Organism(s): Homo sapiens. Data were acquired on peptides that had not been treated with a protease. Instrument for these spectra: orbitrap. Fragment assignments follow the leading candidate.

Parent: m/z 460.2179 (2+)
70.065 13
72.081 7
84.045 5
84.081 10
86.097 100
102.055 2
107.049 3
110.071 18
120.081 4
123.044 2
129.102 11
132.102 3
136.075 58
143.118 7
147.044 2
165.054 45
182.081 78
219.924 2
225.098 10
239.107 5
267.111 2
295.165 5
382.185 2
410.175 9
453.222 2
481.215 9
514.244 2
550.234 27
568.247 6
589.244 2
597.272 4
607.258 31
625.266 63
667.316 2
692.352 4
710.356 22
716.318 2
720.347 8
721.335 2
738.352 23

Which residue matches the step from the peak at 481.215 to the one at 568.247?
Observed 87.032, residue mass 87.032, matched to serine (S).

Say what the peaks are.
84.045 immonium Q-NH3 | 86.097 immonium L/I | 110.071 immonium H | 136.075 immonium Y | 182.081 y1+ | 225.098 b2+ | 295.165 y2+ | 382.185 a4+ | 410.175 b4+ | 453.222 a5+ | 481.215 b5+ | 550.234 b6-H2O+ | 568.247 b6+ | 597.272 a7+ | 607.258 b7-H2O+ | 625.266 b7+ | 710.356 a8+ | 720.347 b8-H2O+ | 738.352 b8+

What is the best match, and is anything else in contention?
{"HSGQASGLY": "near certain, 99%"}

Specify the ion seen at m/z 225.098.
That's b2+ at m/z 225.098, in other words the first 2 residues (HS), charge 1+.